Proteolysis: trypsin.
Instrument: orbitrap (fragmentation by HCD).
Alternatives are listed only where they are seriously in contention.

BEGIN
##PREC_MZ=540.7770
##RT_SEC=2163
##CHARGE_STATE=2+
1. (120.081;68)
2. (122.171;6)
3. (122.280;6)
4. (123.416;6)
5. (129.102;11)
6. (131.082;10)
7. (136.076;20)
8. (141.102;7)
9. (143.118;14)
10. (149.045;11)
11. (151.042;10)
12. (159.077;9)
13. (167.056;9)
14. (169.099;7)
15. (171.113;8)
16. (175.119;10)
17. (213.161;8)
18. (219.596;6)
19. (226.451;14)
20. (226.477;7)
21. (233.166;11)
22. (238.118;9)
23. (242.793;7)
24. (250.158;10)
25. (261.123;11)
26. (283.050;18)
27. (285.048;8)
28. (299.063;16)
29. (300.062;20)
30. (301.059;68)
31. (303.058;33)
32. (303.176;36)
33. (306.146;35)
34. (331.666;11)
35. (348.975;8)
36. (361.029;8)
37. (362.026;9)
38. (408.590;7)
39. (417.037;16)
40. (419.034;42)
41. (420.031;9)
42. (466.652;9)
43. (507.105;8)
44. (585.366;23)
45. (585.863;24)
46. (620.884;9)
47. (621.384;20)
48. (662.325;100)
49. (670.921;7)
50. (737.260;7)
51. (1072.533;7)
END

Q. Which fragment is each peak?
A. 120.081 [imm F]; 131.082 [a2]; 159.077 [b2]; 175.119 [y1]; 303.176 [y2]; 306.146 [b3]; 331.666 [y5^2+]; 662.325 [y5]

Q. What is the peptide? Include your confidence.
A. {"SAFIPFDQR": "probable"}

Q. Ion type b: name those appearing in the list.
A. b2 and b3.

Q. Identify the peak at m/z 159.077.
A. For m/z 159.077, the assignment is b2: the first 2 residues (SA), charge 1+.

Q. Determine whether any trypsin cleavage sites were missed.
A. Zero.